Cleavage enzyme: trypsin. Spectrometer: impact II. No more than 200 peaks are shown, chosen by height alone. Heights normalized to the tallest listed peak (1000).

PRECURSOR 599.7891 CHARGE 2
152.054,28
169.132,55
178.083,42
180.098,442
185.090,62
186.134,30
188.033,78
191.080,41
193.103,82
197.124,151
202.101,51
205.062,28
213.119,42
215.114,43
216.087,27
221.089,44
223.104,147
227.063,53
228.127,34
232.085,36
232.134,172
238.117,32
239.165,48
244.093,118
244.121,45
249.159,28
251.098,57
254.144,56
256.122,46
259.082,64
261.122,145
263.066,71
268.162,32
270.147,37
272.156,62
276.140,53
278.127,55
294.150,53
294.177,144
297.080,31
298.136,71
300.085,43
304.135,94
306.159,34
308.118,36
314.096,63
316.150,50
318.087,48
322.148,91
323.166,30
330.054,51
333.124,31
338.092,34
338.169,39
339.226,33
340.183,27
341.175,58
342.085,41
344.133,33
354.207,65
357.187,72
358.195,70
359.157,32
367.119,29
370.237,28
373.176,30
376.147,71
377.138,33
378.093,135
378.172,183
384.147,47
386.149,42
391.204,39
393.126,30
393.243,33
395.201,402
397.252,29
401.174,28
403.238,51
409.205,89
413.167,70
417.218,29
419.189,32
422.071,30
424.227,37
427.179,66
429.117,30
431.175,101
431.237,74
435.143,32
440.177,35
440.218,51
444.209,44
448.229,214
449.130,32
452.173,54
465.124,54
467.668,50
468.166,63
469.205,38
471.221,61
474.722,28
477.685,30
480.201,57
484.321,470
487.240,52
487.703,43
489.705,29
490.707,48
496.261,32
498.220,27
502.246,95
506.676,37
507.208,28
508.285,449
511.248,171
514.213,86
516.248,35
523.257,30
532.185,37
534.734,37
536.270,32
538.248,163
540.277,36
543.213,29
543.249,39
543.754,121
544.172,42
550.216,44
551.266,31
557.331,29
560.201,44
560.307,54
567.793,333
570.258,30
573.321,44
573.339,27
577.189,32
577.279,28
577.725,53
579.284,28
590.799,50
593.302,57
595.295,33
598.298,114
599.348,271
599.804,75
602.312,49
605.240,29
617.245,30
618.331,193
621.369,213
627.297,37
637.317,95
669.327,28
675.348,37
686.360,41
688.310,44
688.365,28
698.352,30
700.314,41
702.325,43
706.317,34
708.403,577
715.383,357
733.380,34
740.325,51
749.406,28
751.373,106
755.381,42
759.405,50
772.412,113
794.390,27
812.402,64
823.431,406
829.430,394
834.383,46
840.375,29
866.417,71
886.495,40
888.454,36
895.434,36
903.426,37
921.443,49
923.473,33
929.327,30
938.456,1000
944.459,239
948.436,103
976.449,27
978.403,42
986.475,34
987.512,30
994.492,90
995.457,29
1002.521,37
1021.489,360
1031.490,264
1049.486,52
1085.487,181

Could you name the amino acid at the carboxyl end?
R = arginine.

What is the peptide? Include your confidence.
IM(+15.99)DDSLLYGR (confidence 0.99)

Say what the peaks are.
215.114 -> y2-NH3; 261.122 -> b2; 298.136 -> int(DSL-H2O); 316.150 -> int(DSL); 376.147 -> b3; 378.093 -> int(M(+15.99)DD); 378.172 -> y3-NH3; 395.201 -> y3; 427.179 -> b4-CH4SO; 431.175 -> int(DDSL); 465.124 -> int(M(+15.99)DDS); 508.285 -> y4; 511.248 -> y9-CH4SO(2+); 514.213 -> b5-CH4SO; 534.734 -> y9-NH3(2+); 543.249 -> y9(2+); 560.201 -> b5-H2O; 567.793 -> parent-CH4SO(2+); 621.369 -> y5; 627.297 -> b6-CH4SO; 708.403 -> y6; 823.431 -> y7; 921.443 -> y8-NH3; 938.456 -> y8; 1021.489 -> y9-CH4SO; 1085.487 -> y9